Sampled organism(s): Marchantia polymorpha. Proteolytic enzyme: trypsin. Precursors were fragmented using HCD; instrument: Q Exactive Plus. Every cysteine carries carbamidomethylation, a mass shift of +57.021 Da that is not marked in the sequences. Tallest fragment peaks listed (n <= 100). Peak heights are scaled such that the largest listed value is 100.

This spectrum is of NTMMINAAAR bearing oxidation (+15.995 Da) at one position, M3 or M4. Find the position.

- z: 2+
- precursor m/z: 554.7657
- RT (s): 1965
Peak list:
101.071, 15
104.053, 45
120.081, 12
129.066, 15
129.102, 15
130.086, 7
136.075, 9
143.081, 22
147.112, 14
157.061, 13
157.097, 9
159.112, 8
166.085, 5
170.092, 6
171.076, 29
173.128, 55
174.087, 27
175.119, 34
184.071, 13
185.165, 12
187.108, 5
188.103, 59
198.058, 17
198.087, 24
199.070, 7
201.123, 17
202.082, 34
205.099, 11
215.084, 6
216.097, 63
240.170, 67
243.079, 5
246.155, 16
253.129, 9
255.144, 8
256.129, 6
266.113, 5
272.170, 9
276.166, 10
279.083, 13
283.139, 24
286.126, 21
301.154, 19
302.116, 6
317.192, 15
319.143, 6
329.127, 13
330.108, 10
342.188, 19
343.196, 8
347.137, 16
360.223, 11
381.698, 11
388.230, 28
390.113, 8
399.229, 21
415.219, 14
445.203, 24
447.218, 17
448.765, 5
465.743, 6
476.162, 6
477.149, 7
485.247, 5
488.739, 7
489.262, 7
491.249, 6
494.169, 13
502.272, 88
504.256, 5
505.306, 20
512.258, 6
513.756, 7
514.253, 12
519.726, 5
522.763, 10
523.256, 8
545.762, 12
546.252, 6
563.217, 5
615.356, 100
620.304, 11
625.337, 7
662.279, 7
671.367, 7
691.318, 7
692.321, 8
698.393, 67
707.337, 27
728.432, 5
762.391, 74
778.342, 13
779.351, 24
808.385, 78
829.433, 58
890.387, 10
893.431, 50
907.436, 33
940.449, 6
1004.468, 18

Modified at M4: NTMM(+15.99)INAAAR. Ion(s) b3+ at 347.137, y7++ at 381.698 and y7+ at 762.391: match for M4, no match for M3.

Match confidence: 99%
Fragment matches: y1+ +R at 175.12; y2+ +A at 246.16; y3+ +A at 317.19; y4+ +A at 388.23; y5+ +N at 502.27; y6+ +I at 615.36; y7+ +M(+15.99) at 762.39; y7++ at 381.70; y8+ +M at 893.43; y8++ at 447.22; b2+ +NT at 216.10; b3+ +M at 347.14; b4+ +M(+15.99) at 494.17; y5-NH3+ at 485.25; y7-CH4SO+ at 698.39; y8-CH4SO+ at 829.43; y8-CH4SO++ at 415.22; y9-H2O++ at 488.74; b2-H2O+ at 198.09; b2-NH3+ at 199.07; b3-H2O+ at 329.13; b3-NH3+ at 330.11; b4-H2O+ at 476.16; b4-NH3+ at 477.15; a2+ at 188.10; a3+ at 319.14; p-CH4SO++ at 522.76; p-H2O++ at 545.76; p-NH3++ at 546.25; imm. M at 104.05